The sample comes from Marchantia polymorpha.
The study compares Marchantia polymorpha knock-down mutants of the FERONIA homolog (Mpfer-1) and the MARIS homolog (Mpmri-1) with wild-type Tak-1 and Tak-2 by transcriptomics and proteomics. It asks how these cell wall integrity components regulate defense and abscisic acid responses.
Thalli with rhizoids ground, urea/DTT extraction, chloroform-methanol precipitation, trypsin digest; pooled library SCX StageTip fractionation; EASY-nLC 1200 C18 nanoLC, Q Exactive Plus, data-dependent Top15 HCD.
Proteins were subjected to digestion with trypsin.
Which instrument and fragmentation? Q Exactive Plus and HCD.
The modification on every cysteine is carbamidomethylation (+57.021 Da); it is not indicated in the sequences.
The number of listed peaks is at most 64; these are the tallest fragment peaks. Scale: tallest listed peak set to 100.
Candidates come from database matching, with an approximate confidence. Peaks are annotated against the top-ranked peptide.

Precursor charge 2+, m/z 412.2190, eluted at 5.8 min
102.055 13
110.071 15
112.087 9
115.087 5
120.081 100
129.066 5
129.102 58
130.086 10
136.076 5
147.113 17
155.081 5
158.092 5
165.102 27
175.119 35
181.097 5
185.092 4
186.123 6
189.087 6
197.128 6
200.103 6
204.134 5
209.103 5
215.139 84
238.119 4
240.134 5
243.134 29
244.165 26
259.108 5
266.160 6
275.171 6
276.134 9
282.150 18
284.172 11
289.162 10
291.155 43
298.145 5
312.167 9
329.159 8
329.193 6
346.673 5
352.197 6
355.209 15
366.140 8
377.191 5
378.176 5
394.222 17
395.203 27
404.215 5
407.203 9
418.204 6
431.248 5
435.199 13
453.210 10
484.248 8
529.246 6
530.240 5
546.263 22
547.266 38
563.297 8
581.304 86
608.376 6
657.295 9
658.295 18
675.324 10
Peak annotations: 147.11 y1+ | 284.17 y2+ | 355.21 y3+ | 484.25 y4+ | 581.30 y5+ | 291.16 y5++ | 243.13 b2+ | 129.10 y1-H2O+ | 130.09 y1-NH3+ | 266.16 y2-H2O+ | 563.30 y5-H2O+ | 282.15 y5-H2O++ | 346.67 y6-H2O++ | 215.14 a2+ | 435.20 int PEAH | 102.06 immonium E | 110.07 immonium H
Sequence: LEPEAHK
Estimated confidence: fairly high
Chemical formula: C36H58N10O12 | Monoisotopic mass: 822.4236 Da | Explained intensity: 44% | Cleavages seen: 5 of 6 | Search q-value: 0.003 | Taxon: Marchantia polymorpha | Order not shown by the fragments: L1-E2